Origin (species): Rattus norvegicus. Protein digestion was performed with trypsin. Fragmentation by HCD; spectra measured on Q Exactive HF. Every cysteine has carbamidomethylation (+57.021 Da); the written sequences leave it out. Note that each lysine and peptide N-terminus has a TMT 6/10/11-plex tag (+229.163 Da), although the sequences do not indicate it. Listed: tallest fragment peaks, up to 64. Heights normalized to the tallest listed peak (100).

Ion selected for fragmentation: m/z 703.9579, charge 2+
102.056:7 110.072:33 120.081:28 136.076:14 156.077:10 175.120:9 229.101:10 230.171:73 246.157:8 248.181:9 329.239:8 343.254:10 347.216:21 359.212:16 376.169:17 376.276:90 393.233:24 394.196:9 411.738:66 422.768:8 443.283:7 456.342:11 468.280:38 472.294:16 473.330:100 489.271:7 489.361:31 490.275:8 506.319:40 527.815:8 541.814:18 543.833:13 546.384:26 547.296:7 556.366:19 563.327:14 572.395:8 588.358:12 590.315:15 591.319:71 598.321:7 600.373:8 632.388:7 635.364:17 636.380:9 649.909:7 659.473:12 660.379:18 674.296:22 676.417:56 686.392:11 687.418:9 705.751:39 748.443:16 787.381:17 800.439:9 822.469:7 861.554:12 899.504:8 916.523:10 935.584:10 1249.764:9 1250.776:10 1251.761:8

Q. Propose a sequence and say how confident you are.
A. {"ELYLIGIK": 0.99}

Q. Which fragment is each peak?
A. [(102.056, "immonium E"), (136.076, "immonium Y"), (230.171, "cleaved tag"), (359.212, "b1"), (376.276, "y1"), (472.294, "b2"), (489.361, "y2"), (546.384, "y3"), (635.364, "b3"), (659.473, "y4"), (748.443, "b4")]

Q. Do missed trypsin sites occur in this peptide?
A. No, none.

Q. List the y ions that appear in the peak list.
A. y1, y2, y3 and y4.

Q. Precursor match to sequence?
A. Compared with the calculated m/z (703.9548), the error amounts to +4.4 ppm.